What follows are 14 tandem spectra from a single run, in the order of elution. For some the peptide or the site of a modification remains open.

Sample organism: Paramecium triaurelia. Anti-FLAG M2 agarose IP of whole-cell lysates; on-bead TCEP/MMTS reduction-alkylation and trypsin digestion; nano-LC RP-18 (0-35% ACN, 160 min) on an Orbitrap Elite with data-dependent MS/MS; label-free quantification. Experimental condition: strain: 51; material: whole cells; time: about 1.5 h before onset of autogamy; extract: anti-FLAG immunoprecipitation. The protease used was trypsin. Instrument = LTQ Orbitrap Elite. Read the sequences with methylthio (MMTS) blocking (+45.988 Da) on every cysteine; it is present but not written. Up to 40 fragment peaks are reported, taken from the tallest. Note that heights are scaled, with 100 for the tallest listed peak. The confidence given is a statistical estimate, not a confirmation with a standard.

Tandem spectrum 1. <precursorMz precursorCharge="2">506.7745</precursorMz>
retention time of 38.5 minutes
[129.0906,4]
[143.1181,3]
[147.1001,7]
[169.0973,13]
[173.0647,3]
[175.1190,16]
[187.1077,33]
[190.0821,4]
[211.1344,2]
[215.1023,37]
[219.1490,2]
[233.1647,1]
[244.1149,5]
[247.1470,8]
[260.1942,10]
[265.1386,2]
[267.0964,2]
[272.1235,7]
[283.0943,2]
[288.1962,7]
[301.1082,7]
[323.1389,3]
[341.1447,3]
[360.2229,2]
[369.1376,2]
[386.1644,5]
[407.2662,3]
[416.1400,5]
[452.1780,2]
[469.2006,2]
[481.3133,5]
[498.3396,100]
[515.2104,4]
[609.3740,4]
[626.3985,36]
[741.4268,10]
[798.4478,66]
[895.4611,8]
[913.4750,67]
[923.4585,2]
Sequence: VDGN[Deamidated]QPLIR - good
Monoisotopic mass: 1011.5349 Da
Share of listed intensity explained: 80%
Residues whose order the peaks leave open: P6-I8
Peaks accounted for:
[129.0906,4] <unknown>
[143.1181,3] <unknown>
[147.1001,7] <unknown>
[169.0973,13] <unknown>
[173.0647,3] <unknown>
[175.1190,16] <y1>
[187.1077,33] <a2>
[190.0821,4] <unknown>
[211.1344,2] <unknown>
[215.1023,37] <b2>
[219.1490,2] <unknown>
[233.1647,1] <unknown>
[244.1149,5] <unknown>
[247.1470,8] <unknown>
[260.1942,10] <unknown>
[265.1386,2] <unknown>
[267.0964,2] <unknown>
[272.1235,7] <b3>
[283.0943,2] <unknown>
[288.1962,7] <unknown>
[301.1082,7] <unknown>
[323.1389,3] <unknown>
[341.1447,3] <internal N[Deamidated]QP>
[360.2229,2] <unknown>
[369.1376,2] <b4-H2O>
[386.1644,5] <unknown>
[407.2662,3] <unknown>
[416.1400,5] <internal DGN[Deamidated]Q>
[452.1780,2] <unknown>
[469.2006,2] <unknown>
[481.3133,5] <y4-NH3>
[498.3396,100] <y4>
[515.2104,4] <b5>
[609.3740,4] <y5-NH3>
[626.3985,36] <y5>
[741.4268,10] <y6>
[798.4478,66] <y7>
[895.4611,8] <y8-H2O>
[913.4750,67] <y8>
[923.4585,2] <unknown>

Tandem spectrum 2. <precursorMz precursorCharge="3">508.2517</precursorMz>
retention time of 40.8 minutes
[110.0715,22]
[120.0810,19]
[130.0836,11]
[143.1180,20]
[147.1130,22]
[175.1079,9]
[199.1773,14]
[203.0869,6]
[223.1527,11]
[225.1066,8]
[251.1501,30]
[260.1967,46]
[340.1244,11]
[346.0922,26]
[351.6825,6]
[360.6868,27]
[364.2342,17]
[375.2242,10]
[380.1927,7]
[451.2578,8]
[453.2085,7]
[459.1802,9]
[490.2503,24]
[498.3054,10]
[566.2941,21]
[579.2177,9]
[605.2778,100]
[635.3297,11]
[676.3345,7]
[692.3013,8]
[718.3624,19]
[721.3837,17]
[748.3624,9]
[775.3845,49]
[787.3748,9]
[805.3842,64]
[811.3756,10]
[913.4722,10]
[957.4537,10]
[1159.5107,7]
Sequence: IIHSDQ[Ammonia-loss]AGLDDDIK - fair
Peaks accounted for:
[110.0715,22] <imm H>
[120.0810,19] <unknown>
[130.0836,11] <unknown>
[143.1180,20] <unknown>
[147.1130,22] <y1>
[175.1079,9] <unknown>
[199.1773,14] <unknown>
[203.0869,6] <unknown>
[223.1527,11] <unknown>
[225.1066,8] <unknown>
[251.1501,30] <internal IH>
[260.1967,46] <y2>
[340.1244,11] <internal HSD>
[346.0922,26] <unknown>
[351.6825,6] <unknown>
[360.6868,27] <unknown>
[364.2342,17] <b3>
[375.2242,10] <y3>
[380.1927,7] <unknown>
[451.2578,8] <unknown>
[453.2085,7] <internal IHSD>
[459.1802,9] <unknown>
[490.2503,24] <y4>
[498.3054,10] <unknown>
[566.2941,21] <b5>
[579.2177,9] <unknown>
[605.2778,100] <y5>
[635.3297,11] <unknown>
[676.3345,7] <unknown>
[692.3013,8] <unknown>
[718.3624,19] <y6>
[721.3837,17] <unknown>
[748.3624,9] <b7>
[775.3845,49] <y7>
[787.3748,9] <b8-H2O>
[805.3842,64] <b8>
[811.3756,10] <unknown>
[913.4722,10] <unknown>
[957.4537,10] <y9>
[1159.5107,7] <y11>

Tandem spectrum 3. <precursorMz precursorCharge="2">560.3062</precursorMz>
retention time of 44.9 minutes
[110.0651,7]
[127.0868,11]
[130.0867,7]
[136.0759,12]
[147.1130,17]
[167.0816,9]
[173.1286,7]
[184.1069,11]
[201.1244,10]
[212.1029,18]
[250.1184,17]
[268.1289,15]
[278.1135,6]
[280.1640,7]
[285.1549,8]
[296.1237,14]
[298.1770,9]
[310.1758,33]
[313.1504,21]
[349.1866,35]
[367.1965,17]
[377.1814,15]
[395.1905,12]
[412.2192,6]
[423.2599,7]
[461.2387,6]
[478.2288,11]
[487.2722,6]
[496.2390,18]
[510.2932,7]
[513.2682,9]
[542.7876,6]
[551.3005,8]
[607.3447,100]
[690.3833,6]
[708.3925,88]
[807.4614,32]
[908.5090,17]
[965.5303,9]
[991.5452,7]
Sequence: [Delta:H(2)C(2)]-QGTVTPSLYK - good
Monoisotopic mass: 1118.5972 Da
Share of listed intensity explained: 77%
Residues whose order the peaks leave open: none
Peaks accounted for:
[110.0651,7] <unknown>
[127.0868,11] <a1>
[130.0867,7] <y1-NH3>
[136.0759,12] <imm Y>
[147.1130,17] <y1>
[167.0816,9] <unknown>
[173.1286,7] <internal TV-CO>
[184.1069,11] <a2>
[201.1244,10] <internal TV>
[212.1029,18] <b2>
[250.1184,17] <unknown>
[268.1289,15] <unknown>
[278.1135,6] <unknown>
[280.1640,7] <internal VTP-H2O>
[285.1549,8] <a3>
[296.1237,14] <b3-NH3>
[298.1770,9] <internal VTP>
[310.1758,33] <y2>
[313.1504,21] <b3>
[349.1866,35] <unknown>
[367.1965,17] <unknown>
[377.1814,15] <unknown>
[395.1905,12] <b4-NH3>
[412.2192,6] <b4>
[423.2599,7] <y3>
[461.2387,6] <internal PSLY>
[478.2288,11] <unknown>
[487.2722,6] <unknown>
[496.2390,18] <b5-NH3>
[510.2932,7] <y4>
[513.2682,9] <b5>
[542.7876,6] <unknown>
[551.3005,8] <parent-H2O++>
[607.3447,100] <y5>
[690.3833,6] <y6-H2O>
[708.3925,88] <y6>
[807.4614,32] <y7>
[908.5090,17] <y8>
[965.5303,9] <y9>
[991.5452,7] <unknown>

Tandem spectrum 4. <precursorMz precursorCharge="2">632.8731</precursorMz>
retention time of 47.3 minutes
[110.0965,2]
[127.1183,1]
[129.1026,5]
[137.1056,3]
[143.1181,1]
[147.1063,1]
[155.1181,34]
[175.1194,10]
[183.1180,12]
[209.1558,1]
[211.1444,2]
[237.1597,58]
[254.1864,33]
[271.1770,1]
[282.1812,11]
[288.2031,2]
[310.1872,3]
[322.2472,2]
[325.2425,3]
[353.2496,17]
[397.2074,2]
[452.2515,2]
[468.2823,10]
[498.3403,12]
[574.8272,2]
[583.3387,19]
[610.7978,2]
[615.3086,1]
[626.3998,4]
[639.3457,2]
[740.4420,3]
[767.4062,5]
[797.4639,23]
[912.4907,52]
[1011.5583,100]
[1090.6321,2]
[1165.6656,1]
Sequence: unidentified

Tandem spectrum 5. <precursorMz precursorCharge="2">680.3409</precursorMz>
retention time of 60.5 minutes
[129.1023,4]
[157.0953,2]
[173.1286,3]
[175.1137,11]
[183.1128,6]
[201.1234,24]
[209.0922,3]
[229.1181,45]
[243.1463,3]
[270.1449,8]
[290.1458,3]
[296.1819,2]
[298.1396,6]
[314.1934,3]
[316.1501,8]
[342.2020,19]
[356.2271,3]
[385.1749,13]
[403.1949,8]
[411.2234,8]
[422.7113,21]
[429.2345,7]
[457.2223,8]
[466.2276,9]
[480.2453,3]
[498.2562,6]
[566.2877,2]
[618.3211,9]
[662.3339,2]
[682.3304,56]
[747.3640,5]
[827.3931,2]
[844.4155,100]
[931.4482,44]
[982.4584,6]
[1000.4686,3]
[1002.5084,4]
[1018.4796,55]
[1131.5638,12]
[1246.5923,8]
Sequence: LDLSSPQ[Deamidated]TNLDR - good / LDLSSPQTN[Deamidated]LDR - speculative
Localization is not certain.
Monoisotopic mass: 1358.6678 Da
Share of listed intensity explained: 74%
Residues whose order the peaks leave open: T8-L10, D11-R12
Peaks accounted for (top candidate):
[129.1023,4] <unknown>
[157.0953,2] <unknown>
[173.1286,3] <unknown>
[175.1137,11] <unknown>
[183.1128,6] <unknown>
[201.1234,24] <a2>
[209.0922,3] <unknown>
[229.1181,45] <b2>
[243.1463,3] <unknown>
[270.1449,8] <unknown>
[290.1458,3] <y2>
[296.1819,2] <unknown>
[298.1396,6] <internal DLS-H2O>
[314.1934,3] <unknown>
[316.1501,8] <internal DLS>
[342.2020,19] <b3>
[356.2271,3] <unknown>
[385.1749,13] <unknown>
[403.1949,8] <unknown>
[411.2234,8] <b4-H2O>
[422.7113,21] <y7++>
[429.2345,7] <b4>
[457.2223,8] <y8-H2O++>
[466.2276,9] <y8++>
[480.2453,3] <unknown>
[498.2562,6] <b5-H2O>
[566.2877,2] <y10++>
[618.3211,9] <y5>
[662.3339,2] <unknown>
[682.3304,56] <unknown>
[747.3640,5] <y6>
[827.3931,2] <y7-NH3>
[844.4155,100] <y7>
[931.4482,44] <y8>
[982.4584,6] <unknown>
[1000.4686,3] <y9-H2O>
[1002.5084,4] <unknown>
[1018.4796,55] <y9>
[1131.5638,12] <y10>
[1246.5923,8] <y11>

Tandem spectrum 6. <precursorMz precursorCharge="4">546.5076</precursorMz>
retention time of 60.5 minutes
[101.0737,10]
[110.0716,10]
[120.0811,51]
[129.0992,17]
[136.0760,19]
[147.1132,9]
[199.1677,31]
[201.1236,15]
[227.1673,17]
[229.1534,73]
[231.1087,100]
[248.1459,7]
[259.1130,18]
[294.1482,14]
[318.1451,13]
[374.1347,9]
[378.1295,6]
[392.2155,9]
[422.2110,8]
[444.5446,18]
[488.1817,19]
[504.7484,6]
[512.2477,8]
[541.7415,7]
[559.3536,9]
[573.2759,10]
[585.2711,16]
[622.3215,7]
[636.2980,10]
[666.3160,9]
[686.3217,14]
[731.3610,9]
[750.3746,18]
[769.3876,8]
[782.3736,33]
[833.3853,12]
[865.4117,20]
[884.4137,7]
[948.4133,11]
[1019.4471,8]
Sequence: QFDDIPRPGHADFTYQM[Oxidation]K selected as M+1 - firm
Monoisotopic mass: 2180.9949 Da
Share of listed intensity explained: 45%
Residues whose order the peaks leave open: Q1-F2, D3-I5, P6-H10
Peaks accounted for:
[101.0737,10] <unknown>
[110.0716,10] <imm H>
[120.0811,51] <imm F>
[129.0992,17] <unknown>
[136.0760,19] <imm Y>
[147.1132,9] <y1>
[199.1677,31] <unknown>
[201.1236,15] <unknown>
[227.1673,17] <unknown>
[229.1534,73] <unknown>
[231.1087,100] <unknown>
[248.1459,7] <unknown>
[259.1130,18] <unknown>
[294.1482,14] <y2>
[318.1451,13] <unknown>
[374.1347,9] <b3-NH3>
[378.1295,6] <internal FDD>
[392.2155,9] <unknown>
[422.2110,8] <y3>
[444.5446,18] <unknown>
[488.1817,19] <b4-H2O>
[504.7484,6] <b9-H2O++>
[512.2477,8] <unknown>
[541.7415,7] <unknown>
[559.3536,9] <unknown>
[573.2759,10] <b10-H2O++>
[585.2711,16] <y4>
[622.3215,7] <y5-CH4SO>
[636.2980,10] <y16+++>
[666.3160,9] <b12-H2O++>
[686.3217,14] <y5>
[731.3610,9] <unknown>
[750.3746,18] <y13-CH4SO++>
[769.3876,8] <y6-CH4SO>
[782.3736,33] <y13++>
[833.3853,12] <y6>
[865.4117,20] <unknown>
[884.4137,7] <y7-CH4SO>
[948.4133,11] <y7>
[1019.4471,8] <y8>

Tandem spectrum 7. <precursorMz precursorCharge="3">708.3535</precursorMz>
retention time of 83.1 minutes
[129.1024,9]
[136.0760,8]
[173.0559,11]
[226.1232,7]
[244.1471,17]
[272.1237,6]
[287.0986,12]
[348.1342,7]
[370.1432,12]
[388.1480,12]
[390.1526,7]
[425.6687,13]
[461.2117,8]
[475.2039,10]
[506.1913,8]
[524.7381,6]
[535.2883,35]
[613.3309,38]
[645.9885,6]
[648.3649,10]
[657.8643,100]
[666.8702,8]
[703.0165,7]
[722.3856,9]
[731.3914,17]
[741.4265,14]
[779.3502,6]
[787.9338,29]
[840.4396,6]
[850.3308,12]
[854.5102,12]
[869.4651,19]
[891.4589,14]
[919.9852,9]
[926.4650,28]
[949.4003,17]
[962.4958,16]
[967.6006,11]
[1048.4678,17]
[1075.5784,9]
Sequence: DGVGDGQQAVVLANELPQYK and a sodium ion in place of a proton (+21.982 Da), position not fixed by the fragments - tentative
Peaks accounted for:
[129.1024,9] <y1-H2O>
[136.0760,8] <imm Y>
[173.0559,11] <b2>
[226.1232,7] <unknown>
[244.1471,17] <unknown>
[272.1237,6] <b3>
[287.0986,12] <unknown>
[348.1342,7] <unknown>
[370.1432,12] <unknown>
[388.1480,12] <unknown>
[390.1526,7] <unknown>
[425.6687,13] <unknown>
[461.2117,8] <unknown>
[475.2039,10] <unknown>
[506.1913,8] <unknown>
[524.7381,6] <unknown>
[535.2883,35] <y4>
[613.3309,38] <unknown>
[645.9885,6] <unknown>
[648.3649,10] <unknown>
[657.8643,100] <unknown>
[666.8702,8] <unknown>
[703.0165,7] <unknown>
[722.3856,9] <unknown>
[731.3914,17] <unknown>
[741.4265,14] <unknown>
[779.3502,6] <unknown>
[787.9338,29] <unknown>
[840.4396,6] <unknown>
[850.3308,12] <b9>
[854.5102,12] <unknown>
[869.4651,19] <unknown>
[891.4589,14] <y7>
[919.9852,9] <unknown>
[926.4650,28] <y17++>
[949.4003,17] <b10>
[962.4958,16] <y8>
[967.6006,11] <unknown>
[1048.4678,17] <b11>
[1075.5784,9] <y9>

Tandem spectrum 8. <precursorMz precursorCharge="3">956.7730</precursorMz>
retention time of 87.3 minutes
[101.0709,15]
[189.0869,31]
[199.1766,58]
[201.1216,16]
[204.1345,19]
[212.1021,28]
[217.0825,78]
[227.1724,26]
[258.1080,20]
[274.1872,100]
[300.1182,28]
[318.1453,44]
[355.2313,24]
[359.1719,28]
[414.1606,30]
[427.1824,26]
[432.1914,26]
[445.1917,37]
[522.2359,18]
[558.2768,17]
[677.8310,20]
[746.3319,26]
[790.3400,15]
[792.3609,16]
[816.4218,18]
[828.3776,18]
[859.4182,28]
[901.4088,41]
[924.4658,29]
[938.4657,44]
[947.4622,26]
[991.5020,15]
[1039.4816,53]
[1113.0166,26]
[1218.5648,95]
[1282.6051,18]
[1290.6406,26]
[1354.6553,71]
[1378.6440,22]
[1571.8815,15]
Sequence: SETNPNFYLFAADDGSNAHQGELDVR selected as M+1 - good
Monoisotopic mass: 2866.2794 Da
Share of listed intensity explained: 51%
Residues whose order the peaks leave open: S1-E2, T3-N4, P5-N6, Y8-L9, F10-A11, A12-D14, G15-H19, Q20-D24, V25-R26
Peaks accounted for:
[101.0709,15] <imm Q>
[189.0869,31] <a2>
[199.1766,58] <unknown>
[201.1216,16] <unknown>
[204.1345,19] <unknown>
[212.1021,28] <internal NP>
[217.0825,78] <b2>
[227.1724,26] <unknown>
[258.1080,20] <internal AAD>
[274.1872,100] <y2>
[300.1182,28] <b3-H2O>
[318.1453,44] <unknown>
[355.2313,24] <unknown>
[359.1719,28] <internal PNF>
[414.1606,30] <b4-H2O>
[427.1824,26] <unknown>
[432.1914,26] <unknown>
[445.1917,37] <unknown>
[522.2359,18] <internal PNFY>
[558.2768,17] <unknown>
[677.8310,20] <unknown>
[746.3319,26] <unknown>
[790.3400,15] <b7>
[792.3609,16] <y15++>
[816.4218,18] <y7>
[828.3776,18] <unknown>
[859.4182,28] <unknown>
[901.4088,41] <y17++>
[924.4658,29] <unknown>
[938.4657,44] <unknown>
[947.4622,26] <unknown>
[991.5020,15] <unknown>
[1039.4816,53] <y19++>
[1113.0166,26] <y20++>
[1218.5648,95] <y22++>
[1282.6051,18] <y12>
[1290.6406,26] <unknown>
[1354.6553,71] <unknown>
[1378.6440,22] <unknown>
[1571.8815,15] <unknown>

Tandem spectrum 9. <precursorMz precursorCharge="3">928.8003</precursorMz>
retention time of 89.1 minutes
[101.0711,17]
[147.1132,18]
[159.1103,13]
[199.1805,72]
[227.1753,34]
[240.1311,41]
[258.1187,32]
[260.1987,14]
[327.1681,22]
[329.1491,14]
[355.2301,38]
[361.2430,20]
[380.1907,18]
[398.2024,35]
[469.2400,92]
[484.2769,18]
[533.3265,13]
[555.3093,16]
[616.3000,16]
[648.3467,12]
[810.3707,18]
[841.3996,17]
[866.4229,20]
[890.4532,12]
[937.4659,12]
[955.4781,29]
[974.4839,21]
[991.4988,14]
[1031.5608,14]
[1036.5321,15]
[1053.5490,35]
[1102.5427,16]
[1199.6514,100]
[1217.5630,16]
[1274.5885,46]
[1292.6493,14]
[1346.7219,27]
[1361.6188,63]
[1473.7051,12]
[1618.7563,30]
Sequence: LIQEADNGLVLGSLSGN[Ammonia-loss]ETNQDTATLK - fair
Peaks accounted for:
[101.0711,17] <imm Q>
[147.1132,18] <y1>
[159.1103,13] <unknown>
[199.1805,72] <a2>
[227.1753,34] <b2>
[240.1311,41] <unknown>
[258.1187,32] <unknown>
[260.1987,14] <y2>
[327.1681,22] <unknown>
[329.1491,14] <unknown>
[355.2301,38] <b3>
[361.2430,20] <y3>
[380.1907,18] <y7-NH3++>
[398.2024,35] <unknown>
[469.2400,92] <unknown>
[484.2769,18] <b4>
[533.3265,13] <y5>
[555.3093,16] <b5>
[616.3000,16] <unknown>
[648.3467,12] <y6>
[810.3707,18] <unknown>
[841.3996,17] <b8>
[866.4229,20] <y17++>
[890.4532,12] <y8>
[937.4659,12] <b9-NH3>
[955.4781,29] <unknown>
[974.4839,21] <y9-NH3>
[991.4988,14] <y9>
[1031.5608,14] <unknown>
[1036.5321,15] <b10-NH3>
[1053.5490,35] <b10>
[1102.5427,16] <y10-H2O>
[1199.6514,100] <unknown>
[1217.5630,16] <y11>
[1274.5885,46] <y12>
[1292.6493,14] <unknown>
[1346.7219,27] <unknown>
[1361.6188,63] <y13>
[1473.7051,12] <unknown>
[1618.7563,30] <y16>

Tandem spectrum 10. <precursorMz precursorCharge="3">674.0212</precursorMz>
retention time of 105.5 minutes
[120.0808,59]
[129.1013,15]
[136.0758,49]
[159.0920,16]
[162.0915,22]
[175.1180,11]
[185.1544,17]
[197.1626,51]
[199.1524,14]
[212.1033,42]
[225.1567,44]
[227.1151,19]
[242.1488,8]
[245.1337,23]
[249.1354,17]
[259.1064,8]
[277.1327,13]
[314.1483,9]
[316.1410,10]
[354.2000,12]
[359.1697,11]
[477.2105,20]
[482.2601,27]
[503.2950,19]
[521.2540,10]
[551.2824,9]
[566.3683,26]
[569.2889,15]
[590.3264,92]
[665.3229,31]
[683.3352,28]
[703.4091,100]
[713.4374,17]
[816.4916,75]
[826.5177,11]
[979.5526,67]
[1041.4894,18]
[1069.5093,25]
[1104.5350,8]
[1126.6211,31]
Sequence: [Delta:H(2)C(2)]-VVEQSNPNFYLISQVTR - good
Monoisotopic mass: 2019.0425 Da
Share of listed intensity explained: 72%
Residues whose order the peaks leave open: V1-V2, P7-N8, Q14-T16
Peaks accounted for:
[120.0808,59] <imm F>
[129.1013,15] <unknown>
[136.0758,49] <imm Y>
[159.0920,16] <unknown>
[162.0915,22] <unknown>
[175.1180,11] <y1>
[185.1544,17] <unknown>
[197.1626,51] <a2>
[199.1524,14] <unknown>
[212.1033,42] <internal NP>
[225.1567,44] <b2>
[227.1151,19] <unknown>
[242.1488,8] <unknown>
[245.1337,23] <unknown>
[249.1354,17] <unknown>
[259.1064,8] <unknown>
[277.1327,13] <unknown>
[314.1483,9] <unknown>
[316.1410,10] <unknown>
[354.2000,12] <b3>
[359.1697,11] <internal PNF>
[477.2105,20] <unknown>
[482.2601,27] <b4>
[503.2950,19] <y4>
[521.2540,10] <unknown>
[551.2824,9] <b5-H2O>
[566.3683,26] <unknown>
[569.2889,15] <b5>
[590.3264,92] <y5>
[665.3229,31] <b6-H2O>
[683.3352,28] <b6>
[703.4091,100] <y6>
[713.4374,17] <unknown>
[816.4916,75] <y7>
[826.5177,11] <unknown>
[979.5526,67] <y8>
[1041.4894,18] <b9>
[1069.5093,25] <unknown>
[1104.5350,8] <unknown>
[1126.6211,31] <y9>

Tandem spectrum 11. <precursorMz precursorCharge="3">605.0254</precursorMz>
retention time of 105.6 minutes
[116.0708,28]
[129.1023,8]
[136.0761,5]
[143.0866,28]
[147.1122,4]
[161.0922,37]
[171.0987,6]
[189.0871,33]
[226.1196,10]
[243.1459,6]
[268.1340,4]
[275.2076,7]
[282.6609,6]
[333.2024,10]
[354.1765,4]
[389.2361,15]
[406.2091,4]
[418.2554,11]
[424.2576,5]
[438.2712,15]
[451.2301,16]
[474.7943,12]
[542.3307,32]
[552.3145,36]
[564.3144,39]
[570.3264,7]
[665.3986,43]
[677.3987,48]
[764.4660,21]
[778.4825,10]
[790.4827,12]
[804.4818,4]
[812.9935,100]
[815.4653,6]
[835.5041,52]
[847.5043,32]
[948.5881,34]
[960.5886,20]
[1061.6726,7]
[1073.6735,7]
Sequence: STPPQQLILGIIYNKK - firm
Monoisotopic mass: 1812.0509 Da
Share of listed intensity explained: 76%
Residues whose order the peaks leave open: S1-T2, P4-L7, Y13-N14
Peaks accounted for:
[116.0708,28] <unknown>
[129.1023,8] <y1-H2O>
[136.0761,5] <imm Y>
[143.0866,28] <unknown>
[147.1122,4] <y1>
[161.0922,37] <a2>
[171.0987,6] <unknown>
[189.0871,33] <b2>
[226.1196,10] <internal PQ>
[243.1459,6] <internal NK>
[268.1340,4] <unknown>
[275.2076,7] <y2>
[282.6609,6] <unknown>
[333.2024,10] <y5++>
[354.1765,4] <internal PQQ>
[389.2361,15] <unknown>
[406.2091,4] <internal YNK>
[418.2554,11] <y7++>
[424.2576,5] <unknown>
[438.2712,15] <unknown>
[451.2301,16] <internal PPQQ>
[474.7943,12] <y8++>
[542.3307,32] <y14+++>
[552.3145,36] <y4>
[564.3144,39] <internal PPQQL>
[570.3264,7] <unknown>
[665.3986,43] <y5>
[677.3987,48] <internal PPQQLI>
[764.4660,21] <y13++>
[778.4825,10] <y6>
[790.4827,12] <unknown>
[804.4818,4] <y14-NH3++>
[812.9935,100] <y14++>
[815.4653,6] <unknown>
[835.5041,52] <y7>
[847.5043,32] <unknown>
[948.5881,34] <y8>
[960.5886,20] <unknown>
[1061.6726,7] <y9>
[1073.6735,7] <unknown>

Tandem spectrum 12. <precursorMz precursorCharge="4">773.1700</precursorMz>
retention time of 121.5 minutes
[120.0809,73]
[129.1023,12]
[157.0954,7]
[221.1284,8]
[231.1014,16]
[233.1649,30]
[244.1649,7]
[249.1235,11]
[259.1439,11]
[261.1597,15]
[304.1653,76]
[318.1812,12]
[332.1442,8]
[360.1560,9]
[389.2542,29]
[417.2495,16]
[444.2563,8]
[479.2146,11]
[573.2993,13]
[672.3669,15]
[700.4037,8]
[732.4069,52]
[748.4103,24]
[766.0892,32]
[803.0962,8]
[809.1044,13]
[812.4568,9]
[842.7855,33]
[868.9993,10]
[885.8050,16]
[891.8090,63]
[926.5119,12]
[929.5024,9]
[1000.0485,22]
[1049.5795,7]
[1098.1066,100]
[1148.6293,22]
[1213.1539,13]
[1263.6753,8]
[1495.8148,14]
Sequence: unassigned

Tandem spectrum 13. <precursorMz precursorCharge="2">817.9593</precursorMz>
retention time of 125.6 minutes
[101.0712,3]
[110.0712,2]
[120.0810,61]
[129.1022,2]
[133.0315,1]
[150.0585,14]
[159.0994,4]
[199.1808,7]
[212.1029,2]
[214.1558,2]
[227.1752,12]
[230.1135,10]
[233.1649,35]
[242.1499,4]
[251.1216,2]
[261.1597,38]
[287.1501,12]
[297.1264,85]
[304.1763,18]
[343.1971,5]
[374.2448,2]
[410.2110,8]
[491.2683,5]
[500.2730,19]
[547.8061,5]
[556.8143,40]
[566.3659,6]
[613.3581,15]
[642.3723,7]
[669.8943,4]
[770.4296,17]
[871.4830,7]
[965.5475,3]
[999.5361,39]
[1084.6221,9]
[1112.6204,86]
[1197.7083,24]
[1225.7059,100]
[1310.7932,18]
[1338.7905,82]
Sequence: FRPQLQTQLILFM - firm
Monoisotopic mass: 1633.9014 Da
Share of listed intensity explained: 97%
Residues whose order the peaks leave open: F1-R2, P3-L5
Peaks accounted for:
[101.0712,3] <imm Q>
[110.0712,2] <unknown>
[120.0810,61] <imm F>
[129.1022,2] <unknown>
[133.0315,1] <unknown>
[150.0585,14] <y1>
[159.0994,4] <unknown>
[199.1808,7] <internal LI-CO>
[212.1029,2] <internal QT-H2O>
[214.1558,2] <internal QL-CO>
[227.1752,12] <internal LI>
[230.1135,10] <internal QT>
[233.1649,35] <internal LF-CO>
[242.1499,4] <internal QL>
[251.1216,2] <unknown>
[261.1597,38] <internal LF>
[287.1501,12] <b2-NH3>
[297.1264,85] <y2>
[304.1763,18] <b2>
[343.1971,5] <internal LQT>
[374.2448,2] <internal ILF>
[410.2110,8] <y3>
[491.2683,5] <b8-H2O++>
[500.2730,19] <b8++>
[547.8061,5] <b9-H2O++>
[556.8143,40] <b9++>
[566.3659,6] <unknown>
[613.3581,15] <b10++>
[642.3723,7] <b5>
[669.8943,4] <b11++>
[770.4296,17] <b6>
[871.4830,7] <b7>
[965.5475,3] <unknown>
[999.5361,39] <b8>
[1084.6221,9] <a9>
[1112.6204,86] <b9>
[1197.7083,24] <a10>
[1225.7059,100] <b10>
[1310.7932,18] <a11>
[1338.7905,82] <b11>

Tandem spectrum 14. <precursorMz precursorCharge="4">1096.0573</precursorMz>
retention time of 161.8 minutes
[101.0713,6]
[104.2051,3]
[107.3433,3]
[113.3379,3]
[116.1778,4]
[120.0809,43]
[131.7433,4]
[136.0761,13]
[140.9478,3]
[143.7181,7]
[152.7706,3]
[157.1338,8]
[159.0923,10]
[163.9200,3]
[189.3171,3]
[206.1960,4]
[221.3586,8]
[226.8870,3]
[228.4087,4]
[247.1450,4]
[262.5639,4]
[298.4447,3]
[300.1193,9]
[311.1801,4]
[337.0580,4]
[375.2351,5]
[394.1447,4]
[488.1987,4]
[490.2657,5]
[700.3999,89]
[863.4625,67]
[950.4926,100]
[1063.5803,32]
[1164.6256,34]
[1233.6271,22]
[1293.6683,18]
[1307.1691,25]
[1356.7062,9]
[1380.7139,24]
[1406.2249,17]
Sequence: AIWGDDAAQRNSSILARFFFAQFVVSTSETLSYPLDTVR selected as M+2 - good
Monoisotopic mass: 4378.2022 Da
Share of listed intensity explained: 86%
Residues whose order the peaks leave open: A1-Q22, S26-T27, P34-L35, T37-R39
Peaks accounted for:
[101.0713,6] <imm Q>
[104.2051,3] <unknown>
[107.3433,3] <unknown>
[113.3379,3] <unknown>
[116.1778,4] <unknown>
[120.0809,43] <imm F>
[131.7433,4] <unknown>
[136.0761,13] <imm Y>
[140.9478,3] <unknown>
[143.7181,7] <unknown>
[152.7706,3] <unknown>
[157.1338,8] <a2>
[159.0923,10] <imm W>
[163.9200,3] <unknown>
[189.3171,3] <unknown>
[206.1960,4] <unknown>
[221.3586,8] <unknown>
[226.8870,3] <unknown>
[228.4087,4] <unknown>
[247.1450,4] <internal FV>
[262.5639,4] <unknown>
[298.4447,3] <unknown>
[300.1193,9] <unknown>
[311.1801,4] <unknown>
[337.0580,4] <unknown>
[375.2351,5] <y3>
[394.1447,4] <unknown>
[488.1987,4] <unknown>
[490.2657,5] <y4>
[700.3999,89] <y6>
[863.4625,67] <y7>
[950.4926,100] <y8>
[1063.5803,32] <y9>
[1164.6256,34] <y10>
[1233.6271,22] <b22++>
[1293.6683,18] <y11>
[1307.1691,25] <b23++>
[1356.7062,9] <b24++>
[1380.7139,24] <y12>
[1406.2249,17] <b25++>